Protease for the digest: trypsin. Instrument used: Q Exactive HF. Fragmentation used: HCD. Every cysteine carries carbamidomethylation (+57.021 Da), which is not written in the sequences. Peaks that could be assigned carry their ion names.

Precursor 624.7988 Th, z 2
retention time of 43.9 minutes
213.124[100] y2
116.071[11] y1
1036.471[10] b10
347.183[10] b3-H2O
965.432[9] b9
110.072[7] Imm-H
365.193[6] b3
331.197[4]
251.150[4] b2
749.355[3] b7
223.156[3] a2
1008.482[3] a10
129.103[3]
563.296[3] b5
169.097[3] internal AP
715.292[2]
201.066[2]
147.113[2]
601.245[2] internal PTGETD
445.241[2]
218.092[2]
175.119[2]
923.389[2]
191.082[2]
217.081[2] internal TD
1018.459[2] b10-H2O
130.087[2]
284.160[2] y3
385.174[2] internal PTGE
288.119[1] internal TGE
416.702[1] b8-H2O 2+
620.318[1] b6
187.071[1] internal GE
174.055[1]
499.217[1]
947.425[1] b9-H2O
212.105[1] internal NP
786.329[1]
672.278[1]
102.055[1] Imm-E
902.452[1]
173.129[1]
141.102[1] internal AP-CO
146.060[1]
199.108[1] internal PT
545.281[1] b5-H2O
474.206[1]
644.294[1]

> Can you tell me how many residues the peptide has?
Peptide length = 12 residues.

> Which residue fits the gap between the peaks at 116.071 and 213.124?
The peaks are 97.053 apart, matching proline (P) with residue mass 97.053.

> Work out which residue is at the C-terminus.
Proline, written P.

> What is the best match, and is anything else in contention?
HINPTGETDAPP, probability 99%

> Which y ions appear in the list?
y1, y2 and y3.